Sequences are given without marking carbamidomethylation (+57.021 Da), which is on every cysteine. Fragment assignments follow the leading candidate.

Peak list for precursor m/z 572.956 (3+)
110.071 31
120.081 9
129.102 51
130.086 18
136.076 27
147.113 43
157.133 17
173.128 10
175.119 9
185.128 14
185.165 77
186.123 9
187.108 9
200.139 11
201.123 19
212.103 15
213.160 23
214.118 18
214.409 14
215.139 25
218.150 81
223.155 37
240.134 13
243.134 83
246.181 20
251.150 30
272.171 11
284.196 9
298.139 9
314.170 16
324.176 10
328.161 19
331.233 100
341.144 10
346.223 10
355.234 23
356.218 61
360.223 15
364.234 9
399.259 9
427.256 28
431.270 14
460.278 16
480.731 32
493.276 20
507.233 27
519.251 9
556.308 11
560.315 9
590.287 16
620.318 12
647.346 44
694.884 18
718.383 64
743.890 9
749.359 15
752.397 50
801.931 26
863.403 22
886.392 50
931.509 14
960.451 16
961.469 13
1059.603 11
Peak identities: none made
Match: no confident match
Precursor neutral mass: 1715.846 Da

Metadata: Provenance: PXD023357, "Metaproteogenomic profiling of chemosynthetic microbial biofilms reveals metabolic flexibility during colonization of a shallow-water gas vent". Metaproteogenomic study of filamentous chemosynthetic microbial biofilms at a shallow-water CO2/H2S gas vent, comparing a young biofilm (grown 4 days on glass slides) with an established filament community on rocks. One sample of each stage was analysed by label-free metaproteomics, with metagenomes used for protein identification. The sample: organism: microbial mat metagenome (Epsilon- and Gammaproteobacteria); material: filamentous microbial biofilm; setting: shallow-water marine gas vent, about 3 m depth; extract: total protein, Laemmli buffer and urea, in-gel trypsin digest; method: label-free nanoLC-MS/MS, C18, Q Exactive HF, data-dependent acquisition. The digesting enzyme was trypsin.